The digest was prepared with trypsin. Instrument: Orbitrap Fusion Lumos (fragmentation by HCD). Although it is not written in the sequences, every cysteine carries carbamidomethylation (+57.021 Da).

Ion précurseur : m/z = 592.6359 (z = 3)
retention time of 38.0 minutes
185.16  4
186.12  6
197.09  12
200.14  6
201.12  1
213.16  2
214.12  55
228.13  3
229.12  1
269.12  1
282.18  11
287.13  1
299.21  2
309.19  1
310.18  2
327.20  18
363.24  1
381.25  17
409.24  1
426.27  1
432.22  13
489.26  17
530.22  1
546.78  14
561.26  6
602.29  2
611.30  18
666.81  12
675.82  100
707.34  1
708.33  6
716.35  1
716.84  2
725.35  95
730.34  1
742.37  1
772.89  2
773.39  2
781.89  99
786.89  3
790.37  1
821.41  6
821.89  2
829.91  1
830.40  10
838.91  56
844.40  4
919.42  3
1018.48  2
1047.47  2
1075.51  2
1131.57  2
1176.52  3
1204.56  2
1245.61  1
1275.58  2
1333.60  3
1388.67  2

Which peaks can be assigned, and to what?
y4 at 432.22 | y5 +E at 561.26 | y6 +F at 708.33 | y7 +L at 821.41 | y8 2+ +R at 489.26 | y9 2+ +D at 546.78 | y10 2+ +E at 611.30 | y11 2+ +E at 675.82 | y12 2+ +V at 725.35 | y13 2+ +L at 781.89 | y14 2+ +N at 838.91 | b2 +VN at 214.12 | b3 +L at 327.20 | b4 +V at 426.27 | y2-NH3 at 287.13 | y9-NH3 at 1075.51 | y10-NH3 at 1204.56 | y10-H2O 2+ at 602.29 | y11-NH3 at 1333.60 | y11-H2O 2+ at 666.81 | y12-H2O 2+ at 716.35 | y12-NH3 2+ at 716.84 | y13-H2O 2+ at 772.89 | y13-NH3 2+ at 773.39 | y14-H2O 2+ at 829.91 | y14-NH3 2+ at 830.40 | b2-NH3 at 197.09 | b3-H2O at 309.19 | b3-NH3 at 310.18 | b4-NH3 at 409.24 | a2 at 186.12 | a3 at 299.21 | int(LV-CO) at 185.16 | int(NL-CO) at 200.14 | int(VE-CO) at 201.12 | int(LV) at 213.16 | int(NL) at 228.13 | int(VE) at 229.12 | int(EEDR) at 530.22

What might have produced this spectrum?
  VNLVEEDRLFEGAER - firm, 99%

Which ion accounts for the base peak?
The ion y11 2+ accounts for m/z 675.82: the last 11 residues (EEDRLFEGAER), charge 2+.

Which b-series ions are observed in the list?
b2, b3 and b4.